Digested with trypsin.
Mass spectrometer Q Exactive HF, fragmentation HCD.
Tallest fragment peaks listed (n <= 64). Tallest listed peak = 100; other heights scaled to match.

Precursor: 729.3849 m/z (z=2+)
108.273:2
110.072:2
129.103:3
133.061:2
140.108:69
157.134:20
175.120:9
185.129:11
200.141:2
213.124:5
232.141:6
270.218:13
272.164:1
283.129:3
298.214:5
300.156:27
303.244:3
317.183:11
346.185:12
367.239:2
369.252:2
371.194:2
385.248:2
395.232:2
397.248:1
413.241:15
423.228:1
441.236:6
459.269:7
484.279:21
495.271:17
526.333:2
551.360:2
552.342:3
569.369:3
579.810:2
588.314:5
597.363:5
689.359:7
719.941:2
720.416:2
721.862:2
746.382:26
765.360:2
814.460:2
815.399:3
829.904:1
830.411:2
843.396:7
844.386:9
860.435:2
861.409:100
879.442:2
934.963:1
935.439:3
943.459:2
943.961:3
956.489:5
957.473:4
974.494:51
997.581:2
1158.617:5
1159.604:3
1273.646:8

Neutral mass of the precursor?
From (m/z − 1.00728) × 2 we get 1456.755 Da.

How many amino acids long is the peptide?
The peptide is 13 residues long.

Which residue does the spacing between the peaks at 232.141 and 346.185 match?
The peaks are 114.044 apart, matching asparagine (N) with residue mass 114.043.

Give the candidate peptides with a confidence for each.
{"ALDK(+56.03)LDGTEINGR": "90%"}

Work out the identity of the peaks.
157.134 -> a2; 175.120 -> y1; 185.129 -> b2; 232.141 -> y2; 270.218 -> internal-K(+56.03)L-CO; 272.164 -> a3; 298.214 -> internal-K(+56.03)L; 300.156 -> b3; 346.185 -> y3; 413.241 -> internal-LDK(+56.03); 459.269 -> y4; 484.279 -> b4; 569.369 -> a5; 579.810 -> y10++; 588.314 -> y5; 597.363 -> b5; 689.359 -> y6; 746.382 -> y7; 843.396 -> y8-H2O; 844.386 -> y8-NH3; 861.409 -> y8; 956.489 -> y9-H2O; 957.473 -> y9-NH3; 974.494 -> y9; 1158.617 -> y10; 1273.646 -> y11

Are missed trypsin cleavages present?
There are none.

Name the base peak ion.
The identity of the m/z 861.409 peak is y8: the last 8 residues (DGTEINGR), charge 1+.